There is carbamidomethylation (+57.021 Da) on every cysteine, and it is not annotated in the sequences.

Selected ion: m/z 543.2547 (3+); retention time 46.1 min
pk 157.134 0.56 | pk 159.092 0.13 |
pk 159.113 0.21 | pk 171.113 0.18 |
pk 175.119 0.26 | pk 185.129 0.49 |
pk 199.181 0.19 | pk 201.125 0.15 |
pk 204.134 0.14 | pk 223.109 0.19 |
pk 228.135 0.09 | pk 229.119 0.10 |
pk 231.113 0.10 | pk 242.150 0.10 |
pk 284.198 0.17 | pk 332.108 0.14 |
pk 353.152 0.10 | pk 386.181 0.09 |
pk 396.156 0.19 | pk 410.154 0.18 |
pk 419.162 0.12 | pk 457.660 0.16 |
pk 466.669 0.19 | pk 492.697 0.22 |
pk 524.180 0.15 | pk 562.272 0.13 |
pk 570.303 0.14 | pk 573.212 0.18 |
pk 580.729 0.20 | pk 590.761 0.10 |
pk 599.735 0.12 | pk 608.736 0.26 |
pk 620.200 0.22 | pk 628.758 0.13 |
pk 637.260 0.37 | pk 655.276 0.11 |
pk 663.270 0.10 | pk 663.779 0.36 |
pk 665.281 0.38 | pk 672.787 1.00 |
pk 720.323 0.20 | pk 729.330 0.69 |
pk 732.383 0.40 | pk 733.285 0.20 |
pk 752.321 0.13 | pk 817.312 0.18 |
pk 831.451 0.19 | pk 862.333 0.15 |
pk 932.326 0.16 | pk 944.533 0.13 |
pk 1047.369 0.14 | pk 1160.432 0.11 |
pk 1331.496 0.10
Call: GIIAILDDACMNVGK with a calcium ion in place of two protons (+37.947 Da) (unlocalised)
Estimated confidence: very likely, 90%
Other contenders: none
Neutral mass: 1626.742 Da
Matched peaks:
pk 157.134 0.56 ? | pk 159.092 0.13 ? |
pk 159.113 0.21 ? | pk 171.113 0.18 b2+ |
pk 175.119 0.26 ? | pk 185.129 0.49 ? |
pk 199.181 0.19 ? | pk 201.125 0.15 ? |
pk 204.134 0.14 y2+ | pk 223.109 0.19 ? |
pk 228.135 0.09 ? | pk 229.119 0.10 ? |
pk 231.113 0.10 ? | pk 242.150 0.10 ? |
pk 284.198 0.17 b3+ | pk 332.108 0.14 ? |
pk 353.152 0.10 ? | pk 386.181 0.09 ? |
pk 396.156 0.19 ? | pk 410.154 0.18 ? |
pk 419.162 0.12 ? | pk 457.660 0.16 y8-H2O++ |
pk 466.669 0.19 y8++ | pk 492.697 0.22 ? |
pk 524.180 0.15 y9++ | pk 562.272 0.13 ? |
pk 570.303 0.14 ? | pk 573.212 0.18 ? |
pk 580.729 0.20 y10++ | pk 590.761 0.10 ? |
pk 599.735 0.12 ? | pk 608.736 0.26 ? |
pk 620.200 0.22 ? | pk 628.758 0.13 y11-NH3++ |
pk 637.260 0.37 y11++ | pk 655.276 0.11 ? |
pk 663.270 0.10 ? | pk 663.779 0.36 y12-H2O++ |
pk 665.281 0.38 ? | pk 672.787 1.00 y12++ |
pk 720.323 0.20 y13-H2O++ | pk 729.330 0.69 y13++ |
pk 732.383 0.40 ? | pk 733.285 0.20 ? |
pk 752.321 0.13 ? | pk 817.312 0.18 ? |
pk 831.451 0.19 ? | pk 862.333 0.15 ? |
pk 932.326 0.16 y8+ | pk 944.533 0.13 ? |
pk 1047.369 0.14 y9+ | pk 1160.432 0.11 y10+ |
pk 1331.496 0.10 ?

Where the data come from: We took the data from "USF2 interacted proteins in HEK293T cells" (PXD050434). Source species: Homo sapiens. Sample details: strain: HEK293T; material: cells; genotype: overexpression of GFP-USF2; treatment: GFP-Trap pull-down (bait GFP-USF2); extract: GFP-Trap eluate. enzyme=trypsin. MS instrument: Orbitrap Exploris 240 | fragmentation: HCD.